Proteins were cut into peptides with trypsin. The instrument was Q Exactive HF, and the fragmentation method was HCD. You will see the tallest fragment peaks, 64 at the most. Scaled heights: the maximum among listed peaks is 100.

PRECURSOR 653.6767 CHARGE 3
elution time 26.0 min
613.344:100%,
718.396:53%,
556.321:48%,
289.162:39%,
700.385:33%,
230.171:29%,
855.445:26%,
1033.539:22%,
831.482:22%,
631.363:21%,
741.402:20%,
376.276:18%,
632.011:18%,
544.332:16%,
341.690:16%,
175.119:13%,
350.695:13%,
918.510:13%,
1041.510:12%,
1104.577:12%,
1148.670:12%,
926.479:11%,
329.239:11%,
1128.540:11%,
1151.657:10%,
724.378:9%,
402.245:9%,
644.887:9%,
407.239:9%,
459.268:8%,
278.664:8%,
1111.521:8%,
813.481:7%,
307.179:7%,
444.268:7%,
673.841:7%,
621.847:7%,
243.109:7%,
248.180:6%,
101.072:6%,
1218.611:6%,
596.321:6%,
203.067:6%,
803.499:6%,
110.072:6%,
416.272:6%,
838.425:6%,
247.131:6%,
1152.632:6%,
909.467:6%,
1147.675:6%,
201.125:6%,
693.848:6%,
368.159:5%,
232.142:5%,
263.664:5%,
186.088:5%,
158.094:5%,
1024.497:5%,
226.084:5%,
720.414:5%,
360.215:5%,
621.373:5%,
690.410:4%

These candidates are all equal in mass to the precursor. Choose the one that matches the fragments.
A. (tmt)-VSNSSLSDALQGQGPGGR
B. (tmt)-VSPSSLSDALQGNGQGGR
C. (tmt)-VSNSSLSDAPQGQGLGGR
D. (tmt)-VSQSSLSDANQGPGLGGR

Selected: D, (tmt)-VSQSSLSDANQGPGLGGR.

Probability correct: 0.99
Ion assignments: 101.07 = imm(Q), 158.09 = y1-NH3+, 175.12 = y1+, 186.09 = internal-AN, 201.13 = internal-SL, 203.07 = internal-SD, 230.17 = cleaved tag, 232.14 = y2+, 243.11 = internal-NQ, 278.66 = y6++, 289.16 = y3+, 307.18 = y7++, 329.24 = b1+, 402.25 = y4+, 416.27 = b2+, 459.27 = y5+, 544.33 = b3+, 556.32 = y6+, 596.32 = y7-NH3+, 613.34 = y7+, 631.36 = b4+, 700.39 = b5-H2O+, 718.40 = b5+, 724.38 = y8-NH3+, 741.40 = y8+, 831.48 = b6+, 838.43 = y9-NH3+, 855.45 = y9+, 918.51 = b7+, 926.48 = y10+, 1033.54 = b8+, 1041.51 = y11+, 1104.58 = b9+, 1111.52 = y12-NH3+, 1128.54 = y12+, 1218.61 = b10+